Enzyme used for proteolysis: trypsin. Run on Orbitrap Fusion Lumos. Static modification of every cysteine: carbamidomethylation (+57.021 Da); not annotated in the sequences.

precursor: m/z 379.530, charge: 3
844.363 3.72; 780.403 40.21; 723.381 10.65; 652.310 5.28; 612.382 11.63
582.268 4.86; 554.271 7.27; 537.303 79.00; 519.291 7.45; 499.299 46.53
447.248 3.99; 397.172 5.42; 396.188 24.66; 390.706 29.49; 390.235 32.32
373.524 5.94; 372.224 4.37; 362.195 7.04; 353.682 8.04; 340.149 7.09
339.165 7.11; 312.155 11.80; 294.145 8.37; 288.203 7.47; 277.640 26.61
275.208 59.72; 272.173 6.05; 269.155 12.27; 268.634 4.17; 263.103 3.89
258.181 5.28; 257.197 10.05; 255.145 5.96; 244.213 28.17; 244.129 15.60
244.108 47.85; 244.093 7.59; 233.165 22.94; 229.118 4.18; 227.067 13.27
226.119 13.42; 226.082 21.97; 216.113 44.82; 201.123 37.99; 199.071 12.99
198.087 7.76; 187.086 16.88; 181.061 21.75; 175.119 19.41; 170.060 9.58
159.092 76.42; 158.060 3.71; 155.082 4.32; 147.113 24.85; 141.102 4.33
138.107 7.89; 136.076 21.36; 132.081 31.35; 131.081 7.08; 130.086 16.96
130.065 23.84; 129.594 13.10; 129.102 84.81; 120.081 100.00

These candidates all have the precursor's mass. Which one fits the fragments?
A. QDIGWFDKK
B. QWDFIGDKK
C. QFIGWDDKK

Candidate A. A count of matched b and y ions gives 12 for A, 5 for B and 4 for C.

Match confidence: high
Fragment assignments: 147.113 -> y1 +K; 275.208 -> y2 +K; 138.107 -> y2++; 390.235 -> y3 +D; 537.303 -> y4 +F; 269.155 -> y4++; 723.381 -> y5 +W; 362.195 -> y5++; 780.403 -> y6 +G; 390.706 -> y6++; 447.248 -> y7++ +I; 244.093 -> b2 +QD; 129.102 -> y1-H2O; 130.086 -> y1-NH3; 257.197 -> y2-H2O; 258.181 -> y2-NH3; 129.594 -> y2-NH3++; 372.224 -> y3-H2O; 519.291 -> y4-H2O; 353.682 -> y5-NH3++; 226.082 -> b2-H2O; 227.067 -> b2-NH3; 339.165 -> b3-H2O; 340.149 -> b3-NH3; 396.188 -> b4-H2O; 397.172 -> b4-NH3; 582.268 -> b5-H2O; 844.363 -> b7-H2O; 373.524 -> precursor-H2O+++; 201.123 -> int(DI-CO); 216.113 -> int(GW-CO); 229.118 -> int(DI); 244.108 -> int(GW); 244.129 -> int(DK); 263.103 -> int(FD); 120.081 -> immonium F; 159.092 -> immonium W